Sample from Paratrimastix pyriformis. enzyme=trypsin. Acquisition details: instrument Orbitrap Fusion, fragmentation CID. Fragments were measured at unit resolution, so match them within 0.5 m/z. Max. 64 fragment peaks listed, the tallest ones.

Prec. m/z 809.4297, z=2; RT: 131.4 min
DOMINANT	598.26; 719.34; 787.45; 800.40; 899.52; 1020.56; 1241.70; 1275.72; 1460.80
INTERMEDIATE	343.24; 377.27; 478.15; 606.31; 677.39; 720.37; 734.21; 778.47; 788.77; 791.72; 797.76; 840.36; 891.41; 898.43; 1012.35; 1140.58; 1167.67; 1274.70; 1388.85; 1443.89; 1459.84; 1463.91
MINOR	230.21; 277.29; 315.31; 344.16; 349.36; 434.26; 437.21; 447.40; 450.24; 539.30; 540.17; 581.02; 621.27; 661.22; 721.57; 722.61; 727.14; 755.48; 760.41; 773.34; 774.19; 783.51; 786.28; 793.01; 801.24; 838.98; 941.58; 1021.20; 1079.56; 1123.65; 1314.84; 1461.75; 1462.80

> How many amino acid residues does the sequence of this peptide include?
Residue count: 11.

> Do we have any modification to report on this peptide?
Yes. Modification entry: a TMT 6/10/11-plex tag on the N-terminus.

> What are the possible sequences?
1. [TMT6plex]-FTQATLEFFER | 0.99

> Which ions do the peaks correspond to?
349.36  a1
377.27  b1
434.26  y3-NH3
450.24  a2
478.15  b2
598.26  y4
606.31  b3
621.27  y10^2
677.39  b4
760.41  b5-H2O
778.47  b5
800.40  precursor-H2O^2
840.36  y6
891.41  b6
941.58  y7
1012.35  y8
1020.56  b7
1123.65  y9-NH3
1140.58  y9
1167.67  b8
1241.70  y10
1314.84  b9
1443.89  b10

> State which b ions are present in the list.
b1, b2, b3, b4, b5, b6, b7, b8, b9 and b10.

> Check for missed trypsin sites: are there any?
There are none.